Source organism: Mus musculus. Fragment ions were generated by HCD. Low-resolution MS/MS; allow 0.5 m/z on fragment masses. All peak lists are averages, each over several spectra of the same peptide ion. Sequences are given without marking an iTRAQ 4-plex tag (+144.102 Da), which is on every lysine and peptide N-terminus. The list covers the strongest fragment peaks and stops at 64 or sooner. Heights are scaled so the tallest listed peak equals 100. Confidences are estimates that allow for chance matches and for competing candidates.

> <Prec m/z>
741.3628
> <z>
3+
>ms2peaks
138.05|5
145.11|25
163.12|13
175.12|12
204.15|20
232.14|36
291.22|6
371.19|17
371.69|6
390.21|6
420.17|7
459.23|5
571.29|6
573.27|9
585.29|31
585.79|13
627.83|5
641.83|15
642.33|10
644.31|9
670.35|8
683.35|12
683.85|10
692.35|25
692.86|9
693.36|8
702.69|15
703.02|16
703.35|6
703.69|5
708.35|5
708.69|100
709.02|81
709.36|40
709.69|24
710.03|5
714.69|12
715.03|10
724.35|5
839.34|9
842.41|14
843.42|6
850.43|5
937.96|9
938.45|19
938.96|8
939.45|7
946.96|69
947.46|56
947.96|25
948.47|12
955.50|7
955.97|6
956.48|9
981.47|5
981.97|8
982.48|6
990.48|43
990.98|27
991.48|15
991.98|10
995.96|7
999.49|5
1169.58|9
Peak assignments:
* 175.12 = y1
* 232.14 = y2
* 842.41 = y6
* 955.50 = y7
* 644.31 = y5-NH3
* 938.45 = y7-NH3
* 956.48 = y8-H3PO4
* 627.83 = y11-H3PO4 2+
* 724.35 = b6-H2O
* 946.96 = b16-H3PO4 2+
* 708.69 = precursor-H3PO4 3+
* 843.42 = y6 isotope
Proposed sequence: ATPQVTQALNVLT(ph)TT(ph)FGR
Confidence in the match: 35%
Close rivals: ATPQVTQALNVLTT(ph)T(ph)FGR 25%; ATPQVTQALNVLT(ph)T(ph)TFGR 20%
The doubt is over which residue is modified.
Source protein: Integrator complex assembly factor BRAT1 (Brat1, Q8C3R1); Location: 210-227